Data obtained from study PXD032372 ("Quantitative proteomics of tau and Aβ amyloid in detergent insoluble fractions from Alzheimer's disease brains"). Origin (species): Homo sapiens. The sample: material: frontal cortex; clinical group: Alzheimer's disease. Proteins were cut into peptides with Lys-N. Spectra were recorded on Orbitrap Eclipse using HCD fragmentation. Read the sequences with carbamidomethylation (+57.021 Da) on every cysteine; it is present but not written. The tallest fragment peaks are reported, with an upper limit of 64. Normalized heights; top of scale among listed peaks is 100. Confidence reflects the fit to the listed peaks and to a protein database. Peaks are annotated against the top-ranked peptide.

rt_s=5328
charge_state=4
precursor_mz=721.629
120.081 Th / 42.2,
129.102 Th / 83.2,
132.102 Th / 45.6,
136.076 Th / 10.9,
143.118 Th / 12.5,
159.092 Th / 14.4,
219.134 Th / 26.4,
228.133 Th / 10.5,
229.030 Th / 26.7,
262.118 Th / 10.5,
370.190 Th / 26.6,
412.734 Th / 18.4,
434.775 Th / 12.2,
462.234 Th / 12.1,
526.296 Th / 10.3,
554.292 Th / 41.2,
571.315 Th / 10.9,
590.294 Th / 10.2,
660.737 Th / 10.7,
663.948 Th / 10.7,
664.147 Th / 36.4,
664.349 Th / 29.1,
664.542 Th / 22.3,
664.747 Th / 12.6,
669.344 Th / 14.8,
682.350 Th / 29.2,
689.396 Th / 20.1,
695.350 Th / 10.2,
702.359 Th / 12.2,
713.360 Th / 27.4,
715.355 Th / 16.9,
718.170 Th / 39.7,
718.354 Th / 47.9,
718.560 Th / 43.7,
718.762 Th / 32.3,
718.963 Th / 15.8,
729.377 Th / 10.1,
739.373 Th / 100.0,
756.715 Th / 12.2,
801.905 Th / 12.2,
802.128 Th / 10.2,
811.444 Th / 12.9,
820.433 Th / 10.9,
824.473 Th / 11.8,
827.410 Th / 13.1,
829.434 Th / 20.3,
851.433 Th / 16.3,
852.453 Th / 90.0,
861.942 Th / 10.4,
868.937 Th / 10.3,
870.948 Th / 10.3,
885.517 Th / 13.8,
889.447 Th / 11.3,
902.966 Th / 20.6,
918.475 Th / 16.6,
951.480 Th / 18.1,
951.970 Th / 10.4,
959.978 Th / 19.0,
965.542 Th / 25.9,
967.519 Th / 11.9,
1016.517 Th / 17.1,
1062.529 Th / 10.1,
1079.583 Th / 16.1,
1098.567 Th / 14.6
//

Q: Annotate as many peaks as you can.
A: y1 +I (132.102) | y2 +S (219.134) | y4 +WG (462.234) | y6 +KV (689.396) | y8 +PV (885.517) | y15²⁺ (829.434) | y16²⁺ +F (902.966) | y17²⁺ +N (959.978) | b6 (554.292) | b7 +Q (682.350) | b8 +G (739.373) | b8²⁺ (370.190) | b9 +I (852.453) | b10 +I (965.542) | b11 +N (1079.583) | b16²⁺ (870.948) | y17-NH3²⁺ (951.480) | b13-H2O²⁺ (669.344) | b16-H2O²⁺ (861.942) | a6 (526.296) | internal-VQ (228.133) | internal-NF (262.118) | F immonium (120.081) | W immonium (159.092)

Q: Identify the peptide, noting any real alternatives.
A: KGDGPVQGIINFEQKESNGPVKVWGSI 99%

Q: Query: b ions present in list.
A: b6, b7, b8, b9, b10, b11 and b16.